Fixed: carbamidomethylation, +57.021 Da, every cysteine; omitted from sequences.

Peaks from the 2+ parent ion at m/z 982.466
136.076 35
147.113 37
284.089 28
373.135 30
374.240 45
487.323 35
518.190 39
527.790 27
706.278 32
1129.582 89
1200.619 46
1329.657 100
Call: EDGAYVEAGENDNLIVQK
Certainty: strong, 90%
Other candidates: none
Modified residues: none
Theoretical neutral mass: 1962.9171 Da
Share of listed intensity explained: 89%
Backbone bonds with an ion: 7 of 17
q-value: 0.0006
Fragment ions: 1329.657 = y12 | 1129.582 = y10 | 1200.619 = y11 | 374.240 = y3 | 518.190 = b5-H2O | 147.113 = y1 | 136.076 = imm Y | 487.323 = y4 | 373.135 = b4 | 284.089 = b3-H2O

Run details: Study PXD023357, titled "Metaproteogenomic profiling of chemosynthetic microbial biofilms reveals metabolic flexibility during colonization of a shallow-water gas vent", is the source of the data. Digestion protease: trypsin.